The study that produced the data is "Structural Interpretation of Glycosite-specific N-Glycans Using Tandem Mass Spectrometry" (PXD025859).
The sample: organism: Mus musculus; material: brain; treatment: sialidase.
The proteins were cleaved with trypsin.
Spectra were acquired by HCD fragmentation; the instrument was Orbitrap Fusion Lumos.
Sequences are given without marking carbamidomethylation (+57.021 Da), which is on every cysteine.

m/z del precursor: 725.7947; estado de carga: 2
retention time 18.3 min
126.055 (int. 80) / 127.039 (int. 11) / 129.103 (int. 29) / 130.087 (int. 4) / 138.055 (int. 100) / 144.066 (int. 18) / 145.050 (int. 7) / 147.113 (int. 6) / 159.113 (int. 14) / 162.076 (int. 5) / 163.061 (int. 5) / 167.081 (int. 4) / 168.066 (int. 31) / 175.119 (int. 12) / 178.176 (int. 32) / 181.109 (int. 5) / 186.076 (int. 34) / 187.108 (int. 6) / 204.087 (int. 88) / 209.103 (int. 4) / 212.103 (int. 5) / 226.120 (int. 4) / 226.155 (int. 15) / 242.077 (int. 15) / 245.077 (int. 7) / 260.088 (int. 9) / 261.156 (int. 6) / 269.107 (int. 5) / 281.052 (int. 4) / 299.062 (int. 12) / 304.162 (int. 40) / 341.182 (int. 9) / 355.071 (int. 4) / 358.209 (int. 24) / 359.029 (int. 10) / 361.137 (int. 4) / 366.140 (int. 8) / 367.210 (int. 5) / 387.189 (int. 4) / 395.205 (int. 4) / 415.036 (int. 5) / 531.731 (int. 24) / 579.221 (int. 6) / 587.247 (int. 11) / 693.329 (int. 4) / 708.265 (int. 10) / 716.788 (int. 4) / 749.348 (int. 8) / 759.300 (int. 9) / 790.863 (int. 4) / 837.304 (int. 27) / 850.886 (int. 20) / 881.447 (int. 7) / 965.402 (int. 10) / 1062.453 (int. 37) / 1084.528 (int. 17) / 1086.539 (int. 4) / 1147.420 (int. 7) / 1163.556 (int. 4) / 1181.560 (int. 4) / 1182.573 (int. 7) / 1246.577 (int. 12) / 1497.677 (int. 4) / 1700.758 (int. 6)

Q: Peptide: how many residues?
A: Residue count: 12.

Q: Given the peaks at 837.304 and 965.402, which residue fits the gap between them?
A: The gap comes to 128.098. The residue that fits is lysine (K), residue mass 128.095.

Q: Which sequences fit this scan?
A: GSDEPKEECDER
Confidence: near certain
Next best: none

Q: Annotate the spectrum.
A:
- y2, 304.162
- y8, 1062.453
- y6, 837.304
- y8 2+, 531.731
- b3-H2O, 242.077
- y1, 175.119
- y9-H2O 2+, 587.247
- y7, 965.402
- y5, 708.265
- b3, 260.088
- internal PKEECD, 759.300
- b10, 1147.420
- y4, 579.221
- p-H2O 2+, 716.788
- internal KEE, 387.189

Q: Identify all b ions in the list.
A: b3 and b10.

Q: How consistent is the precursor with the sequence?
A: With a calculated m/z of 725.7912, the error comes to +4.9 ppm.

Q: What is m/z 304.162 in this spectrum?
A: Identity of m/z 304.162: y2 - the last 2 residues (ER), charge 1+.

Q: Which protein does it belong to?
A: Low-density lipoprotein receptor-related protein 1 (LRP1, P98157, Gallus gallus), residues 3520 to 3531; number of other genes with the same peptide: 3.